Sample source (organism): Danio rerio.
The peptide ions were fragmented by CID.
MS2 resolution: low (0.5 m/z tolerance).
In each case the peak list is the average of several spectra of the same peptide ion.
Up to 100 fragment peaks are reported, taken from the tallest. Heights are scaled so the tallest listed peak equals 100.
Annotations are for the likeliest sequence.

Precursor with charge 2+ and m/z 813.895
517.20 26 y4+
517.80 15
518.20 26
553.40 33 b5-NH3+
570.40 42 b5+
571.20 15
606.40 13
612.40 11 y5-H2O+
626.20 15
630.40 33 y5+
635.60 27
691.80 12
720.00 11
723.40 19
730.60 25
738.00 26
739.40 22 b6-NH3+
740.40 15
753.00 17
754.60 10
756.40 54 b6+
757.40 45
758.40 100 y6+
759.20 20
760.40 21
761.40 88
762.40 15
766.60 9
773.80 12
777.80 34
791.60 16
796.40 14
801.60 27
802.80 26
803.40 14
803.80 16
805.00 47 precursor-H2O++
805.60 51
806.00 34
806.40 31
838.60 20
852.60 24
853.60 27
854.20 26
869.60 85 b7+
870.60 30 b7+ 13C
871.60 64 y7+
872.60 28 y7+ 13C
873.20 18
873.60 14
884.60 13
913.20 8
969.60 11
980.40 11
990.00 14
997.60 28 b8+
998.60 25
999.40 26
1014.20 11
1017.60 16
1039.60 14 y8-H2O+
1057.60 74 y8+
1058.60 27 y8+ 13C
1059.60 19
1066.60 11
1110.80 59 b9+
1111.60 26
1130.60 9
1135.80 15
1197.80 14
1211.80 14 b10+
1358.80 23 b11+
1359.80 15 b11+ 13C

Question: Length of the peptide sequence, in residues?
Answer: 13 amino acid residues.

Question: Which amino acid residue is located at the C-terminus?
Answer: Serine [S].

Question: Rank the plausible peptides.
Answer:
- VNVQEWLQLTM[Oxidation]YS - 0.99

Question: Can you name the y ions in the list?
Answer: y4, y5, y6, y7 and y8.